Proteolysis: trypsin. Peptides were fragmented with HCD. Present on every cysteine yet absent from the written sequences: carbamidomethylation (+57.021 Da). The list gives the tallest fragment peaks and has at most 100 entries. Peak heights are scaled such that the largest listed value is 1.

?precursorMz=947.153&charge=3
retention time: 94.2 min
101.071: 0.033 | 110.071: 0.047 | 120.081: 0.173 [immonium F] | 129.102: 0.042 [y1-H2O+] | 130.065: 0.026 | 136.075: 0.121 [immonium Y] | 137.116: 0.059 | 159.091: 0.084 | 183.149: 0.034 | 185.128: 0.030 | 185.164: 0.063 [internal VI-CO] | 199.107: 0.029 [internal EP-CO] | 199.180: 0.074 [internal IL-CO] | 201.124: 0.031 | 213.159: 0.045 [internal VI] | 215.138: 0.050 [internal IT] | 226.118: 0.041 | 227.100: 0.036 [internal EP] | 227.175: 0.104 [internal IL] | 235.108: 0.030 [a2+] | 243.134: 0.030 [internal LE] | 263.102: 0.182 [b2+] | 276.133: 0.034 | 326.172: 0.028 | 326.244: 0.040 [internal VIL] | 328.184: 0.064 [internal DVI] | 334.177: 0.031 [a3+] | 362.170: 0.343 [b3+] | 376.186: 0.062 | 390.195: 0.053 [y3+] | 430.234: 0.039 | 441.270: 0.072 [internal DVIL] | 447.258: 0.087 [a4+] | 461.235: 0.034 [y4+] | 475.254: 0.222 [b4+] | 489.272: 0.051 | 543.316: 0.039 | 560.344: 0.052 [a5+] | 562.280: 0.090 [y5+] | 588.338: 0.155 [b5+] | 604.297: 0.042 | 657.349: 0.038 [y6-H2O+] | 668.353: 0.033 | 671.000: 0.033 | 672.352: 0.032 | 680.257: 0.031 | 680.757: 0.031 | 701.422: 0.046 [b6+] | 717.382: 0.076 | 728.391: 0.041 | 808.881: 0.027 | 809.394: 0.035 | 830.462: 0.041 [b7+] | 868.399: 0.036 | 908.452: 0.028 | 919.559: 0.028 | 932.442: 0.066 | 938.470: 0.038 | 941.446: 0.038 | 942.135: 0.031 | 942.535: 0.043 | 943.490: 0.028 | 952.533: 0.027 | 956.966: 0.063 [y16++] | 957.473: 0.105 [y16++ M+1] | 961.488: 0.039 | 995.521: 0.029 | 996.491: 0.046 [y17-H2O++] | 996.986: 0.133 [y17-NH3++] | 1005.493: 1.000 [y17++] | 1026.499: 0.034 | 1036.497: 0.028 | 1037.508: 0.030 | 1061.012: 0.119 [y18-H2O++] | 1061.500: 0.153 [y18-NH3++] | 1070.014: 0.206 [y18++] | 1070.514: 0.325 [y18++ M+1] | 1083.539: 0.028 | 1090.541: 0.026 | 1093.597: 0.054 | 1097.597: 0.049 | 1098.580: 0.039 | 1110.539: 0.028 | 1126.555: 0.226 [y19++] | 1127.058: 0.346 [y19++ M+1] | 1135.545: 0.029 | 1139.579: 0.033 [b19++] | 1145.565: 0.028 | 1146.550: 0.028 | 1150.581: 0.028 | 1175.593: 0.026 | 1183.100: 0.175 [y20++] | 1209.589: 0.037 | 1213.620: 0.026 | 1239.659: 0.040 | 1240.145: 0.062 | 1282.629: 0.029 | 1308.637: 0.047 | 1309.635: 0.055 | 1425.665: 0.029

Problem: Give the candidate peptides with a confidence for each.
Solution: FDVILLEPPLEEYYRETGITANEK
Reliability: 99%
Competing matches: none

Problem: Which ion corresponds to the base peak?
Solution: The m/z 1005.493 peak is y17++, meaning the last 17 residues (PPLEEYYRETGITANEK), charge 2+.